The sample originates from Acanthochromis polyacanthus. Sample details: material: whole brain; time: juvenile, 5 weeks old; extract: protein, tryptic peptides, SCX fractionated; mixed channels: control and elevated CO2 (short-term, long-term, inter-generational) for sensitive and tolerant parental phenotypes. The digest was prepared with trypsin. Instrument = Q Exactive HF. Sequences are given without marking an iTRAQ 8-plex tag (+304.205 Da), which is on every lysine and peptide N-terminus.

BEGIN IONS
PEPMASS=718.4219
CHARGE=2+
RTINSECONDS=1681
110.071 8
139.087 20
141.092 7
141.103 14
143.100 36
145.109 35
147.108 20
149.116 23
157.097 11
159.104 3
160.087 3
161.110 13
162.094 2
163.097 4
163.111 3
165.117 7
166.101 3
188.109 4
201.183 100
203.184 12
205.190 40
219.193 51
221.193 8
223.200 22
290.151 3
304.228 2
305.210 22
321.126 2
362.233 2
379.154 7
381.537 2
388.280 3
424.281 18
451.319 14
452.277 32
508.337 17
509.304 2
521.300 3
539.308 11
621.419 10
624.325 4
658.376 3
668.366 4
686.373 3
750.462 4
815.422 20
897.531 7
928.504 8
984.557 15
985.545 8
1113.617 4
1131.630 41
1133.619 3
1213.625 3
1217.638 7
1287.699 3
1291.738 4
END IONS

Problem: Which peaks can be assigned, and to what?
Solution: b1 at 452.277, cleaved tag at 305.210, b4 at 815.422, a1 at 424.281, y2 at 508.337, y6 at 984.557, y1 at 451.319, b2 at 539.308, y3 at 621.419, b5 at 928.504, y5 at 897.531, b3-18 at 668.366, y4 at 750.462, b2-18 at 521.300, a3 at 658.376, b3 at 686.373

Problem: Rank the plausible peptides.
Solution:
1. FSFELGK, probability 0.99

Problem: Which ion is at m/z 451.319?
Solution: Identity of m/z 451.319: y1 - the last residue (K), charge 1+.

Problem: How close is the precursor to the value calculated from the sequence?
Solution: A theoretical m/z of 718.4239 puts the error at -2.8 ppm.